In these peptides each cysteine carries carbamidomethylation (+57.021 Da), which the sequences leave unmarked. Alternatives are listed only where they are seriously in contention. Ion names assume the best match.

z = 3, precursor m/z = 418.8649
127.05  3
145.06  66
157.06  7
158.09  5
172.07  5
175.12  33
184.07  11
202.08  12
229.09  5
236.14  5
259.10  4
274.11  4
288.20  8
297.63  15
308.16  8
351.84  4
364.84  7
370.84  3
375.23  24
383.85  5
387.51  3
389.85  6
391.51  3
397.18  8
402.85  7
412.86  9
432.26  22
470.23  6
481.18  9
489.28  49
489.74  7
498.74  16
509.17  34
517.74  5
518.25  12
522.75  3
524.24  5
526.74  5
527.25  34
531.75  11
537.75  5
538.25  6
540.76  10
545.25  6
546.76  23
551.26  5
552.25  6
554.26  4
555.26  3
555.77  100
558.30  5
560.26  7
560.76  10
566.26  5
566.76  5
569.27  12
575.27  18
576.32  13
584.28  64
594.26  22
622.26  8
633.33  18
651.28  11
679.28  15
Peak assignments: nothing assigned
Best hit: unidentified

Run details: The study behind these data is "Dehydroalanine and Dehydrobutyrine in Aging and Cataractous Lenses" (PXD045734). Taxonomy: Homo sapiens. Recorded for this sample: material: lens fiber cells; extract: urea-insoluble fraction; lens region: cortex. Digest: trypsin. Acquired on Q Exactive with HCD.